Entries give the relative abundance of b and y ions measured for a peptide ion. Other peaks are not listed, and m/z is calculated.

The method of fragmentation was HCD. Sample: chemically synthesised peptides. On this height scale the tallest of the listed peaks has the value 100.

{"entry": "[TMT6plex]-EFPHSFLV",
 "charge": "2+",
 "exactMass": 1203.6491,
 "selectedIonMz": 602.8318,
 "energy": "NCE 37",
 "mass_to_charge": [231.170, 359.213, 370.700, 414.216, 487.750, 506.281, 544.292, 603.334, 740.393, 827.425],
 "intensity": [6, 12, 81, 100, 15, 63, 4, 18, 11, 3],
 "assignment": ["y2", "b1", "b4 2+", "b5 2+", "b6 2+", "b2", "b7 2+", "b3", "b4", "b5"]}

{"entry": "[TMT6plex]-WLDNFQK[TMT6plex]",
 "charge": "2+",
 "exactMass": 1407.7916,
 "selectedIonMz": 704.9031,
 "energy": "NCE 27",
 "mass_to_charge": [376.276, 416.250, 504.334, 529.334, 644.361, 651.403, 758.403, 765.446, 880.473, 905.472, 993.557, 1033.530],
 "intensity": [24, 42, 15, 23, 100, 12, 10, 79, 22, 7, 25, 8],
 "assignment": ["y1", "b1", "y2", "b2", "b3", "y3", "b4", "y4", "y5", "b5", "y6", "b6"]}

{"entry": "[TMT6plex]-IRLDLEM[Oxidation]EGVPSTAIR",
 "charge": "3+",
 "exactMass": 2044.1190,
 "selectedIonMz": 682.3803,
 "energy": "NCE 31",
 "mass_to_charge": [175.119, 250.181, 322.690, 364.237, 420.779, 460.288, 485.300, 547.320, 558.818, 623.339, 644.373, 651.850, 701.384, 727.466, 743.441, 793.427, 800.462, 843.950, 879.469, 929.505, 936.011, 969.593, 1076.541, 1302.693, 1318.667, 1401.761],
 "intensity": [16, 1, 28, 58, 2, 4, 24, 7, 9, 23, 100, 39, 67, 3, 5, 3, 24, 7, 13, 12, 9, 5, 5, 4, 9, 7],
 "assignment": ["y1", "b2 2+", "y6 2+", "b4 2+", "b5 2+", "y4", "b6 2+", "y5", "b7 2+", "b8 2+", "y6", "b9 2+", "b10 2+", "b4", "y7", "b12 2+", "y8", "b13 2+", "b14 2+", "y9", "b15 2+", "b6", "y10", "b9", "y12", "b10"]}

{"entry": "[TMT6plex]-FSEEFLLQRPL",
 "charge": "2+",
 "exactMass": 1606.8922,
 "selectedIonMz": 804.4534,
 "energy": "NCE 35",
 "mass_to_charge": [229.155, 377.239, 385.256, 464.271, 513.314, 593.313, 626.398, 690.380, 722.356, 738.906, 739.482, 869.424, 886.551, 982.508, 1015.594, 1095.592, 1144.636, 1223.651, 1231.668, 1379.752],
 "intensity": [63, 43, 13, 16, 14, 24, 14, 100, 59, 6, 8, 82, 30, 76, 21, 38, 14, 18, 47, 14],
 "assignment": ["y2", "b1", "y3", "b2", "y4", "b3", "y5", "b9 2+", "b4", "b10 2+", "y6", "b5", "y7", "b6", "y8", "b7", "y9", "b8", "y10", "b9"]}

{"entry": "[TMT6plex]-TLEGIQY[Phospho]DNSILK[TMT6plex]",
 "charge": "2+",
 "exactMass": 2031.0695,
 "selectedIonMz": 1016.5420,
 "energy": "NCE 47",
 "mass_to_charge": [331.218, 376.276, 444.302, 489.360, 573.345, 602.444, 630.366, 689.476, 743.450, 803.519, 871.509],
 "intensity": [100, 64, 40, 33, 56, 5, 70, 5, 22, 7, 13],
 "assignment": ["b1", "y1", "b2", "y2", "b3", "y3", "b4", "y4", "b5", "y5", "b6"]}

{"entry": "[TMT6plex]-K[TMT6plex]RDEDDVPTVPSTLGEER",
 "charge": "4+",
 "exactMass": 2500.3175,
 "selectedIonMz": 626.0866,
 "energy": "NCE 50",
 "mass_to_charge": [175.119, 286.857, 294.218, 304.162, 329.871, 368.213, 372.268, 406.556, 429.782, 433.204, 490.226, 494.303, 551.816, 587.428, 603.310, 609.330, 658.864, 704.357, 707.391, 791.389, 858.556, 888.442, 1102.626, 1217.653],
 "intensity": [31, 2, 1, 24, 2, 11, 4, 27, 13, 2, 17, 6, 35, 3, 10, 100, 5, 11, 3, 19, 1, 18, 3, 6],
 "assignment": ["y1", "b3 3+", "b1 2+", "y2", "b4 3+", "b5 3+", "b2 2+", "b6 3+", "b3 2+", "y3", "y4", "b4 2+", "b5 2+", "b1", "y5", "b6 2+", "b7 2+", "y6", "b8 2+", "y7", "b3", "y8", "b5", "b6"]}

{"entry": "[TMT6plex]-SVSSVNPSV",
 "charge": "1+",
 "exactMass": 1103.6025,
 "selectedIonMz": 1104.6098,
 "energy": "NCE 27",
 "mass_to_charge": [302.171, 317.202, 416.214, 416.271, 503.303, 590.335, 689.403, 788.415, 803.446, 900.499, 987.531],
 "intensity": [5, 3, 3, 11, 9, 17, 45, 2, 100, 4, 10],
 "assignment": ["y3", "b1", "y4", "b2", "b3", "b4", "b5", "y8", "b6", "b7", "b8"]}

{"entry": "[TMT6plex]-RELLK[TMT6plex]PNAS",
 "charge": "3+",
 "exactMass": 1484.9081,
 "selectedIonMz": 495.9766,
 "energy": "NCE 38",
 "mass_to_charge": [106.050, 177.087, 193.639, 258.161, 291.130, 314.703, 371.245, 388.183, 549.874, 655.421, 741.482, 745.441, 858.525],
 "intensity": [11, 10, 10, 20, 5, 10, 15, 52, 100, 46, 18, 13, 6],
 "assignment": ["y1", "y2", "b1 2+", "b2 2+", "y3", "b3 2+", "b4 2+", "y4", "b5 2+", "b7 2+", "b4", "y5", "y6"]}

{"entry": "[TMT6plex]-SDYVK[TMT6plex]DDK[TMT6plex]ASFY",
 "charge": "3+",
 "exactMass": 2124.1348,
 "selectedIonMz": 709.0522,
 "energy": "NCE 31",
 "mass_to_charge": [182.081, 317.202, 432.229, 480.255, 526.313, 583.827, 595.292, 641.340, 694.361, 716.398, 765.932, 844.477, 847.464, 899.003, 904.977, 959.504, 1074.531, 1281.673],
 "intensity": [5, 8, 48, 5, 11, 55, 13, 100, 13, 9, 12, 63, 73, 3, 13, 34, 10, 5],
 "assignment": ["y1", "b1", "b2", "y6 2+", "b5 2+", "b6 2+", "b3", "b7 2+", "b4", "y8 2+", "y9 2+", "y5", "y10 2+", "b10 2+", "y11 2+", "y6", "y7", "b7"]}

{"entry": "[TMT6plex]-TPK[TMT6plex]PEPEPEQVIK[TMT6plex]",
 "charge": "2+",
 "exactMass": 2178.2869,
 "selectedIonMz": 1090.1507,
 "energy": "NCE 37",
 "mass_to_charge": [331.218, 376.276, 489.360, 588.428, 619.363, 716.487, 732.411, 785.529, 796.440, 845.974, 876.519, 925.045, 942.582, 1011.624, 1168.677, 1237.719, 1394.773, 1849.083],
 "intensity": [49, 100, 53, 20, 8, 22, 10, 69, 25, 15, 8, 90, 54, 29, 46, 19, 34, 5],
 "assignment": ["b1", "y1", "y2", "y3", "b7 2+", "y4", "b9 2+", "b3", "b10 2+", "b11 2+", "y11 2+", "y12 2+", "y6", "b5", "y8", "b7", "y10", "y12"]}

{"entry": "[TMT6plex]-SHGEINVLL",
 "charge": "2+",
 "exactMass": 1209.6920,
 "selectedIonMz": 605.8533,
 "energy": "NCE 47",
 "mass_to_charge": [132.102, 245.186, 317.202, 320.666, 344.254, 377.208, 434.230, 454.261, 511.283, 640.325, 753.409, 867.452],
 "intensity": [1, 3, 12, 100, 1, 14, 11, 20, 18, 66, 8, 12],
 "assignment": ["y1", "y2", "b1", "b4 2+", "y3", "b5 2+", "b6 2+", "b2", "b3", "b4", "b5", "b6"]}

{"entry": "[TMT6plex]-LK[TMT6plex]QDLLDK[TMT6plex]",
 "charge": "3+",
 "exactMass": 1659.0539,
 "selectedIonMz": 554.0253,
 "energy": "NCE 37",
 "mass_to_charge": [343.254, 350.760, 376.276, 414.789, 472.302, 491.303, 528.845, 585.387, 604.387, 642.900, 659.411, 700.512, 717.471, 832.498, 943.598, 960.556, 1056.682, 1169.766, 1284.793],
 "intensity": [7, 7, 36, 7, 100, 17, 15, 9, 14, 28, 12, 1, 32, 6, 6, 4, 2, 1, 2],
 "assignment": ["b1", "b2 2+", "y1", "b3 2+", "b4 2+", "y2", "b5 2+", "b6 2+", "y3", "b7 2+", "y7 2+", "b2", "y4", "y5", "b4", "y6", "b5", "b6", "b7"]}

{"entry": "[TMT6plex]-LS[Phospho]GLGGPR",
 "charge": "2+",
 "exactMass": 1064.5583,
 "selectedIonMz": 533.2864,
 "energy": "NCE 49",
 "mass_to_charge": [175.119, 272.172, 329.193, 343.254, 386.215, 499.299, 556.320, 567.274],
 "intensity": [100, 22, 24, 46, 19, 5, 23, 7],
 "assignment": ["y1", "y2", "y3", "b1", "y4", "y5", "y6", "b3"]}